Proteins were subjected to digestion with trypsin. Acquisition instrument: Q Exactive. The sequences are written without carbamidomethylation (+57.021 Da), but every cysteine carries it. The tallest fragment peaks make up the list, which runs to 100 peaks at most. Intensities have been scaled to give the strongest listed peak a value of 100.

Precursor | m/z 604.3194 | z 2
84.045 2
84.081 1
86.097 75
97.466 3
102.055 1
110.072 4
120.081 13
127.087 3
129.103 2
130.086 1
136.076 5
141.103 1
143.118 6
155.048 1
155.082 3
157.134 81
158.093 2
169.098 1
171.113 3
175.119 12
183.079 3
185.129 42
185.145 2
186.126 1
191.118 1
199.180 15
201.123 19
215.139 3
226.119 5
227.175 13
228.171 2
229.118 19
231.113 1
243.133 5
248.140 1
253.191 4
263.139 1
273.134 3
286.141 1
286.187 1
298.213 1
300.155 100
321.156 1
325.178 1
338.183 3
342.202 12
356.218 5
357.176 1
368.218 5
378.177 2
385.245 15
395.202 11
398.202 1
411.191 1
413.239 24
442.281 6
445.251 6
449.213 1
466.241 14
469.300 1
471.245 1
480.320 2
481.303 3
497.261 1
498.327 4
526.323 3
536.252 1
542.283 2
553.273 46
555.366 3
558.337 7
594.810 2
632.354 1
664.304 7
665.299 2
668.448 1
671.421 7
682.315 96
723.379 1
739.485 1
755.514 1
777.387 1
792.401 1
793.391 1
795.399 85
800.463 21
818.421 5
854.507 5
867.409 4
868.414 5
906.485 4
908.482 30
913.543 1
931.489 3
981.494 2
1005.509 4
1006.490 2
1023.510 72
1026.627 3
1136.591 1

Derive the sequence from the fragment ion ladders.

The neutral mass calculated from the precursor m/z 604.3194 and charge 2+ is 1206.624 Da.

y series, read from the C-terminus, starting from water plus a proton (19.018):
y1 175.119: +156.101 = R
y2 338.183: +163.064 = Y
y3 395.202: +57.019 = G
y4 466.241: +71.039 = A
y5 553.273: +87.032 = S
y6 682.315: +129.042 = E
y7 795.399: +113.084 = L/I
y8 908.482: +113.083 = L/I
y9 1023.510: +115.028 = D
y10 1136.591: +113.081 = L/I
From the last y ion up to MH+: 71.04 = A

Here is the b series, read from the N-terminus and starting from a proton (1.007):
b2 185.129: +184.122 = possibly A + L/I
b3 300.155: +115.026 = D
b4 413.239: +113.084 = L/I
b5 526.323: +113.084 = L/I

The peptide comes out as ALDLLESAGYR, calculated mass 1206.624 Da. Telling L from I takes more than these masses.

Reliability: high, 99%
Fragment annotation: y1 = 175.119, y2 = 338.183, y3 = 395.202, y4 = 466.241, y5 = 553.273, y6 = 682.315, y7 = 795.399, y7^2 = 398.202, y8 = 908.482, y9 = 1023.510, y10 = 1136.591, b2 = 185.129, b3 = 300.155, b4 = 413.239, b5 = 526.323, y1-NH3 = 158.093, y2-NH3 = 321.156, y3-NH3 = 378.177, y4-NH3 = 449.213, y6-H2O = 664.304, y7-H2O = 777.387, y9-H2O = 1005.509, y9-NH3 = 1006.490, a2 = 157.134, a4 = 385.245, a5 = 498.327, int(LL-CO) = 199.180, int(LD-CO) = 201.123, int(LE-CO) = 215.139, int(LL) = 227.175, int(LD) = 229.118, int(LE) = 243.133, int(LDL) = 342.202, int(LLE) = 356.218, int(DLLE) = 471.245, Imm-E-H2O = 84.045, Imm-L/I = 86.097, Imm-E = 102.055, Imm-Y = 136.076